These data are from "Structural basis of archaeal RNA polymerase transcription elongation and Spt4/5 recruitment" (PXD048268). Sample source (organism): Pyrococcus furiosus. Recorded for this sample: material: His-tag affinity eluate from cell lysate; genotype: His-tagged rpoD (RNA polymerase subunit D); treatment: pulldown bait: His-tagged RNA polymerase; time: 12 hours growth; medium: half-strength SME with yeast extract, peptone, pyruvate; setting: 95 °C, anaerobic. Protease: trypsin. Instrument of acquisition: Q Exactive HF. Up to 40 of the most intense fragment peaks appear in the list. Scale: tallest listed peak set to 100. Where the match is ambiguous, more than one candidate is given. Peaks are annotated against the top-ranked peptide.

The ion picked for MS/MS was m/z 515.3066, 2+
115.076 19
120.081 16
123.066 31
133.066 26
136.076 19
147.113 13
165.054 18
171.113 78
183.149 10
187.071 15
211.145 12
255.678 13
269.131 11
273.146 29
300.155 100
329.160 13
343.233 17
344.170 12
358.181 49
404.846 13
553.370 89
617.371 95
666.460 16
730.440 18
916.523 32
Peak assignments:
ion	m/z
y1+	147.11
b2+	171.11
int. LP-CO	183.15
int. GE	187.07
int. LP	211.15
b3+	300.16
y3-CH4SO+	343.23
int. PIM[Oxidation]	358.18
y5-CH4SO+	553.37
y5+	617.37
y6-CH4SO+	666.46
y8+	916.52
Sequences that fit:
#1 IGELPIM[Oxidation]LK: 99%
Formula: C47H84N10O13S; Theoretical neutral mass: 1028.5940 Da; Bonds covered: 5 of 8; Protein: DNA-directed RNA polymerase subunit beta (PF1564, Q8U0M3); Order not fixed by the main ion series: P5-L8